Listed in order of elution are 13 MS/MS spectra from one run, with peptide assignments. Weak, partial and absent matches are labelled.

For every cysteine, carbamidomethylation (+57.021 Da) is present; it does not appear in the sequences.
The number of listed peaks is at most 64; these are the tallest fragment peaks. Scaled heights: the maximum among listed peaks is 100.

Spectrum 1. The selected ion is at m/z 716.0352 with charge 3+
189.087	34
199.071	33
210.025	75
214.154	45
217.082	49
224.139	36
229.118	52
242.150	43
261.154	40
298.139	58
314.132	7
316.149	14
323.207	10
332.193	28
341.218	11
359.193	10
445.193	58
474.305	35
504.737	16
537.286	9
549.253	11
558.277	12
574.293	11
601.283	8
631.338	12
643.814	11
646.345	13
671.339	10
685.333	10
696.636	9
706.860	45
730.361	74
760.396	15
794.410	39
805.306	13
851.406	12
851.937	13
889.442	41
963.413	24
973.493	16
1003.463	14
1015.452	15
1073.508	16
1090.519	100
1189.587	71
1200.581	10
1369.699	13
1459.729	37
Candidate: DTVEIKPITGKDCQDIANK picked at isotope +1 (fairly confident)
Fragment assignments: 189.087 -> a2; 199.071 -> b2-H2O; 217.082 -> b2; 261.154 -> y2; 298.139 -> b3-H2O; 316.149 -> b3; 332.193 -> y3; 445.193 -> b4; 558.277 -> b5; 671.339 -> y6-NH3; 730.361 -> y13 2+; 794.410 -> y14 2+; 963.413 -> y8; 1073.508 -> y9-H2O; 1459.729 -> y13

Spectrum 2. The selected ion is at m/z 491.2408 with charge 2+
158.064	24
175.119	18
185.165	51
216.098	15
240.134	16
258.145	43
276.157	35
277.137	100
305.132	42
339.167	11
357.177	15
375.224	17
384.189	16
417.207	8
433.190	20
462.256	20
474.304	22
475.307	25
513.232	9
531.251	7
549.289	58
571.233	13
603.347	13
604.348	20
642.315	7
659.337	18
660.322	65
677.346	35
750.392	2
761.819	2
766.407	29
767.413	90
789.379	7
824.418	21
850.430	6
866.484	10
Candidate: (+26)-MFQSSVEK (fairly confident)
Fragment assignments: 158.064 -> b1; 216.098 -> internal QS; 258.145 -> y2-H2O; 276.157 -> y2; 277.137 -> a2; 305.132 -> b2; 375.224 -> y3; 433.190 -> b3; 462.256 -> y4; 549.289 -> y5; 659.337 -> y6-H2O; 660.322 -> y6-NH3; 677.346 -> y6; 824.418 -> y7

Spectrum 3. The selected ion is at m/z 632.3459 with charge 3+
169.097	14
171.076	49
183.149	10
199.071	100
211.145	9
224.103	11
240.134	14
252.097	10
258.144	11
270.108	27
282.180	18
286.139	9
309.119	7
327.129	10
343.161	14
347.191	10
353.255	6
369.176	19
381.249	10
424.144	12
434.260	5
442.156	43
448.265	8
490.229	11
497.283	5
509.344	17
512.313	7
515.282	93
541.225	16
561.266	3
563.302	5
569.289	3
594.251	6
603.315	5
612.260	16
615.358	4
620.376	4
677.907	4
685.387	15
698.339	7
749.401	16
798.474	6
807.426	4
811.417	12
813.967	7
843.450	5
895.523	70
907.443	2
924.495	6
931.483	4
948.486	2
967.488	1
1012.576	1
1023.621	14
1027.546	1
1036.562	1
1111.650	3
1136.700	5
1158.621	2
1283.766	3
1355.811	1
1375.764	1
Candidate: (+26)-DGAGDVAFIKPLAVPAAEK (fairly confident)
Fragment assignments: 169.097 -> internal PA; 171.076 -> a2; 183.149 -> internal PL-CO; 199.071 -> b2; 211.145 -> internal PL; 240.134 -> internal PAA; 252.097 -> b3-H2O; 258.144 -> y5 2+; 270.108 -> b3; 282.180 -> internal PLA; 286.139 -> internal DVA; 309.119 -> b4-H2O; 327.129 -> b4; 343.161 -> internal AGDV; 347.191 -> y3; 369.176 -> internal PAAE; 381.249 -> internal PLAV; 424.144 -> b5-H2O; 442.156 -> b5; 448.265 -> y9 2+; 512.313 -> y10 2+; 515.282 -> y5; 541.225 -> b6; 594.251 -> b7-H2O; 612.260 -> b7; 677.907 -> y13 2+; 685.387 -> y7; 798.474 -> y8; 895.523 -> y9; 1023.621 -> y10; 1136.700 -> y11; 1283.766 -> y12

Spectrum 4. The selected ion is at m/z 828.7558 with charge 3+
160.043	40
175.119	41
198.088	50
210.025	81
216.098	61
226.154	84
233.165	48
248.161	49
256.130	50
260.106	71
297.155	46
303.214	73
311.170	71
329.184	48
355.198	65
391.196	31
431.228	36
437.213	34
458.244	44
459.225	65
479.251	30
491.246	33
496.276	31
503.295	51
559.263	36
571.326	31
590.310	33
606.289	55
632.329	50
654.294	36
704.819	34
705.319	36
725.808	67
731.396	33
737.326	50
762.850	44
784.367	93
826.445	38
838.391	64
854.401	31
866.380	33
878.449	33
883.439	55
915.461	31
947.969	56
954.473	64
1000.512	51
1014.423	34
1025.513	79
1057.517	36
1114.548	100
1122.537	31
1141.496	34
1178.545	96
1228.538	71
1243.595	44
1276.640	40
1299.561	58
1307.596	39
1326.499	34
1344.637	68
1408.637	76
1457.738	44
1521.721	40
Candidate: QSIFISVSVLTEGGGEM(ox)VEAEKR picked at isotope +2 (confident)
Fragment assignments: 175.119 -> y1; 198.088 -> b2-H2O; 216.098 -> b2; 303.214 -> y2; 311.170 -> b3-H2O; 329.184 -> b3; 458.244 -> b4-H2O; 459.225 -> b4-NH3; 503.295 -> y4; 571.326 -> b5-H2O; 632.329 -> y5; 654.294 -> y12 2+; 704.819 -> y13 2+; 705.319 -> y13 2+ 13C; 731.396 -> y6; 854.401 -> y16 2+; 878.449 -> y7; 1000.512 -> y9-CH4SO; 1114.548 -> y11-CH4SO; 1178.545 -> y11; 1243.595 -> y12-CH4SO; 1307.596 -> y12; 1344.637 -> y13-CH4SO; 1408.637 -> y13; 1457.738 -> b15-H2O; 1521.721 -> y14

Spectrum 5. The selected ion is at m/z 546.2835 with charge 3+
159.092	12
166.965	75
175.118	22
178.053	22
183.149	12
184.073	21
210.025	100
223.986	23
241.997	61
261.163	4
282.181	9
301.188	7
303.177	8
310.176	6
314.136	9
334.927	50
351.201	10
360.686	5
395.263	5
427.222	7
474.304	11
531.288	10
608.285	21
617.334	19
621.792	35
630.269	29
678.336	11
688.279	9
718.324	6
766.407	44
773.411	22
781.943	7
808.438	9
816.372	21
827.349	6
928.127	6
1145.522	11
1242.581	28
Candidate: LPAIPSEISVPCFGK with a sodium ion in place of a proton (+21.982 Da); the site is not settled (tentative)
Fragment assignments: 183.149 -> a2; 282.181 -> b3; 351.201 -> y3; 395.263 -> b4; 474.304 -> b5-H2O; 608.285 -> y5; 621.792 -> y11 2+; 678.336 -> y12 2+; 1145.522 -> y10; 1242.581 -> y11

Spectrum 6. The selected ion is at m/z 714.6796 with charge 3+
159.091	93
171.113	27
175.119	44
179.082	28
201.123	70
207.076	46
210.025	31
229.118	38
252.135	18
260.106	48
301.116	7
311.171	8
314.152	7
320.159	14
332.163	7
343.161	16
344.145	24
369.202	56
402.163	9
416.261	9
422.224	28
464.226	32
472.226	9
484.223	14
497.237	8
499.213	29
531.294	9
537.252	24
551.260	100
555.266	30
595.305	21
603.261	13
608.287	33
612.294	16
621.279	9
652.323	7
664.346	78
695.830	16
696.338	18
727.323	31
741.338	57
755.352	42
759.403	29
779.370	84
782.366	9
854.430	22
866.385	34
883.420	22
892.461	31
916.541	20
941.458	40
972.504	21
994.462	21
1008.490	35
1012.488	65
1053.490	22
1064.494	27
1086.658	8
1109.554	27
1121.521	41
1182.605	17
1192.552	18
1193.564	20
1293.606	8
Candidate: MGTSIM(ox)LPTAGGDLDISSAMR picked at isotope +2 (fairly confident); else M(ox)GTSIMLPTAGGDLDISSAMR picked at isotope +2 (doubtful)
Fragment assignments for the leading candidate: 175.119 -> y1; 301.116 -> internal AGGD; 343.161 -> internal GGDL; 344.145 -> internal DLD; 464.226 -> y4; 472.226 -> b5-H2O; 499.213 -> internal PTAGGD; 551.260 -> y5; 664.346 -> y6; 695.830 -> y14 2+; 696.338 -> y14 2+ 13C; 779.370 -> y7; 892.461 -> y8; 1064.494 -> y10; 1121.521 -> y11; 1192.552 -> y12; 1193.564 -> y12 13C; 1293.606 -> y13

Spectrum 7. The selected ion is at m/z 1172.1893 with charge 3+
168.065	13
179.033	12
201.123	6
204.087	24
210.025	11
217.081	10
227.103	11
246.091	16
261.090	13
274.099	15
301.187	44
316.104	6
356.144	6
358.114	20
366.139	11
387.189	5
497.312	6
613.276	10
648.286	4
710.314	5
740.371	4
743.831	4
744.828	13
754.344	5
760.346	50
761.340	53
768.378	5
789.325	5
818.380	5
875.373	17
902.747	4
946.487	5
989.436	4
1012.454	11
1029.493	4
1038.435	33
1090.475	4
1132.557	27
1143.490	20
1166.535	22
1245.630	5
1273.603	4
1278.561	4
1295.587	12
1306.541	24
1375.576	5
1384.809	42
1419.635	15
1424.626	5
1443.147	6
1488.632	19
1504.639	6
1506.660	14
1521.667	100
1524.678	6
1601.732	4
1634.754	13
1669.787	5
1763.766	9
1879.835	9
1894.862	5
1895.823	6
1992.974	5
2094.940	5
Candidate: SEGLMLHEDMYLSLMELPEEKYDFGMYSR picked at isotope +1 (confident)
Fragment assignments: 201.123 -> internal LS; 217.081 -> b2; 227.103 -> internal PE; 261.090 -> internal ME; 274.099 -> b3; 356.144 -> internal PEE; 387.189 -> b4; 613.276 -> y5; 648.286 -> y10 2+; 710.314 -> b12 2+; 744.828 -> b13-H2O 2+; 760.346 -> y6; 761.340 -> y12 2+; 768.378 -> b7; 875.373 -> y7; 1012.454 -> b9; 1038.435 -> y8; 1143.490 -> b10; 1166.535 -> y9; 1278.561 -> y10-NH3; 1295.587 -> y10; 1306.541 -> b11; 1419.635 -> b12; 1424.626 -> y11; 1488.632 -> b13-H2O; 1504.639 -> y12-NH3; 1506.660 -> b13; 1521.667 -> y12; 1601.732 -> b14-H2O; 1634.754 -> y13; 1763.766 -> y14; 1879.835 -> b16; 1894.862 -> y15; 2094.940 -> y17

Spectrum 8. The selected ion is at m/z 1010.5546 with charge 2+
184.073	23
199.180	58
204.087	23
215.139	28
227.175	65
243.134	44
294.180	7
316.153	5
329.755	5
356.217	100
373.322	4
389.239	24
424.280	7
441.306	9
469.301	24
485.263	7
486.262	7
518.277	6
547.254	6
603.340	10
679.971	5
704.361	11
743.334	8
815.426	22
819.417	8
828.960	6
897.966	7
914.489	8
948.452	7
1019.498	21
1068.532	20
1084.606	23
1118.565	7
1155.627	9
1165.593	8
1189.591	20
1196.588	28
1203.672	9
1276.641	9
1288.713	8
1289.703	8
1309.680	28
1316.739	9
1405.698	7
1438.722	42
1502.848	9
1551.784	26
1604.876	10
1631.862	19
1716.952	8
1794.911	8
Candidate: unknown

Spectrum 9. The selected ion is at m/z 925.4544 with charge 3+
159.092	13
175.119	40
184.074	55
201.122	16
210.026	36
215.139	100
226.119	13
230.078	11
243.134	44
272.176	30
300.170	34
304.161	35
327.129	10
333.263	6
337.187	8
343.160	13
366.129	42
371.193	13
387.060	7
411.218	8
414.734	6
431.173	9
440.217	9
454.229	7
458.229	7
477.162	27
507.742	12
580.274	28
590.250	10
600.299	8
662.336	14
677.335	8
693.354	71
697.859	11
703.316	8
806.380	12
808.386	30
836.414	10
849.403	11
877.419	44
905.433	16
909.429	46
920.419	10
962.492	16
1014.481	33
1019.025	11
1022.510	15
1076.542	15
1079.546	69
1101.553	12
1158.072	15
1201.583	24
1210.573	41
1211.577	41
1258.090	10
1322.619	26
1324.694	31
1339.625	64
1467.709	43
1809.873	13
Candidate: LEQSYDLIDNLKEMGLTDLFEER picked at isotope +3 (leaning); else LEQSYDLIDN(deam)LKEMGLTDLFEER picked at isotope +2 (doubtful)
Fragment assignments for the leading candidate: 175.119 -> y1; 215.139 -> a2; 230.078 -> internal DN; 243.134 -> b2; 304.161 -> y2; 343.160 -> internal IDN; 366.129 -> internal SYD; 371.193 -> b3; 440.217 -> b4-H2O; 458.229 -> b4; 580.274 -> y4; 693.354 -> y5; 808.386 -> y6; 849.403 -> b7; 905.433 -> y15 2+; 909.429 -> y7; 962.492 -> b8; 1022.510 -> y8; 1079.546 -> y9; 1210.573 -> y10; 1211.577 -> y10 13C; 1322.619 -> y11-NH3; 1339.625 -> y11; 1467.709 -> y12; 1809.873 -> y15

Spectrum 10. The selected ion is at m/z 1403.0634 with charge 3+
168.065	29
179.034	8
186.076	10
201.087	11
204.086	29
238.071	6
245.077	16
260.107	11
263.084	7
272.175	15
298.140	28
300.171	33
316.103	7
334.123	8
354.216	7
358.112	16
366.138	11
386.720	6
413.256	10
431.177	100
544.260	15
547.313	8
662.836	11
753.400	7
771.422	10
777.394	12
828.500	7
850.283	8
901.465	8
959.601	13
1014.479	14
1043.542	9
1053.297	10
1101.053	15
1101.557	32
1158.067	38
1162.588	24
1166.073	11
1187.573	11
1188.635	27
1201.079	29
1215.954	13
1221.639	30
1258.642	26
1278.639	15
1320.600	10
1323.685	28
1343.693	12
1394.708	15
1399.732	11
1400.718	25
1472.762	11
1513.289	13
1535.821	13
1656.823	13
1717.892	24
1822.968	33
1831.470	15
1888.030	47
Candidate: MAGLGLYGHYVRPHVGTYLDEAITSIKVYLDKVLPAED picked at isotope +3 (fairly confident)
Fragment assignments: 245.077 -> y2-H2O; 260.107 -> b3; 263.084 -> y2; 298.140 -> internal PAE; 334.123 -> y3; 431.177 -> y4; 544.260 -> y5; 753.400 -> y7-H2O; 771.422 -> y7; 1043.542 -> b19 2+; 1101.053 -> b20 2+; 1101.557 -> b20 2+ 13C; 1162.588 -> b11; 1201.079 -> b22 2+; 1513.289 -> b28-NH3 2+; 1822.968 -> y32-NH3 2+; 1831.470 -> y32 2+

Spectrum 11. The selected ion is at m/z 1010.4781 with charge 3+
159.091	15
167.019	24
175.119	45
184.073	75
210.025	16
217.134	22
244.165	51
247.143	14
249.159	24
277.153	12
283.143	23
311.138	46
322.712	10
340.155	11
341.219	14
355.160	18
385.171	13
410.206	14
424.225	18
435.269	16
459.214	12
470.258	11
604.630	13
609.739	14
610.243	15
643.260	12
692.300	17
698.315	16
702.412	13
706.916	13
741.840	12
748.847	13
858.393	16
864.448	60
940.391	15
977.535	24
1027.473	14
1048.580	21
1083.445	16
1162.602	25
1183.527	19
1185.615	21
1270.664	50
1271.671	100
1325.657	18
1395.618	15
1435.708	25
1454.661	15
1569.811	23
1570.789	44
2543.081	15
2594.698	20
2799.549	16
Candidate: NPDM(ox)HTIDYDLQPFYNAISNLDIFR picked at isotope +1 (leaning); else NPDMH(ox)TIDYDLQPFYNAISNLDIFR picked at isotope +1 (doubtful)
Fragment assignments for the leading candidate: 175.119 -> y1; 424.225 -> y7-NH3 2+; 435.269 -> y3; 609.739 -> b10 2+; 610.243 -> b10 2+ 13C; 864.448 -> y7; 940.391 -> b8; 977.535 -> y8; 1048.580 -> y9; 1162.602 -> y10; 1183.527 -> b20 2+; 1395.618 -> b12-CH4SO; 1569.811 -> y13

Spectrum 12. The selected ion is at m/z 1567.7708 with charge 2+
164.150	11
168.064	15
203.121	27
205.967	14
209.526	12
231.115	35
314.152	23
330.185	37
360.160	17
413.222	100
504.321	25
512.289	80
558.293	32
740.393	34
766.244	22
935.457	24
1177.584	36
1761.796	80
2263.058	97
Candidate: MVVLDISLPTGFVPENEDLEMLTNSVDR picked at isotope +1 (fairly confident)
Fragment assignments: 203.121 -> a2; 231.115 -> b2; 330.185 -> b3; 558.293 -> b5; 740.393 -> b7-H2O; 935.457 -> y8; 1177.584 -> y10; 1761.796 -> y15; 2263.058 -> y20

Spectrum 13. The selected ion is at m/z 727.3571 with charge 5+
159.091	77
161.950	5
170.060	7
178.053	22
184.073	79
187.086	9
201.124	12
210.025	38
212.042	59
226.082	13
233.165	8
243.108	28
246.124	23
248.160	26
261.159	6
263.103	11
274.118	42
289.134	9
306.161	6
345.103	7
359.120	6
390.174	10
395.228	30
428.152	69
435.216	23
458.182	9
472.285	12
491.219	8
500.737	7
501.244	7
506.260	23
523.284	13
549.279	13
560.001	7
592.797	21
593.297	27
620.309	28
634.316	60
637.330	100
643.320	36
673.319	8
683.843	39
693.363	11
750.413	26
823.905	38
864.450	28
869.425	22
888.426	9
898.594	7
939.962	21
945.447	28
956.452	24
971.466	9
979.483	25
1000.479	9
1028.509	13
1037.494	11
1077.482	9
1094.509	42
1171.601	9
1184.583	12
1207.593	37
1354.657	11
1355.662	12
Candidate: NVNKEFHMLATVFDENLSWFLDDNINQFTK picked at isotope +3 (confident)
Fragment assignments: 159.091 -> imm(W); 201.124 -> internal TV; 233.165 -> internal FL-CO; 243.108 -> internal NQ; 246.124 -> internal SW-CO; 248.160 -> y2; 261.159 -> internal FL; 263.103 -> internal FD; 274.118 -> internal SW; 345.103 -> internal DDN; 359.120 -> internal DEN; 390.174 -> internal NQF; 395.228 -> y3; 435.216 -> b7 2+; 500.737 -> b8 2+; 501.244 -> internal NLSW; 506.260 -> y4-NH3; 523.284 -> y4; 592.797 -> b10 2+; 593.297 -> b10 2+ 13C; 634.316 -> b11-H2O 2+; 637.330 -> y5; 643.320 -> b11 2+; 683.843 -> b12-H2O 2+; 750.413 -> y6; 823.905 -> b14 2+; 864.450 -> y7; 869.425 -> b7; 888.426 -> b15 2+; 945.447 -> b16 2+; 979.483 -> y8; 1077.482 -> y9-NH3; 1094.509 -> y9; 1184.583 -> b10; 1207.593 -> y10; 1354.657 -> y11; 1355.662 -> y11 13C

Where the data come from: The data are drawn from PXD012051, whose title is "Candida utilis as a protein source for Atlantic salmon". The biological material was derived from Salmo salar. Sample details: material: blood plasma. Enzymatic digestion was performed using trypsin. Acquisition instrument: Q Exactive.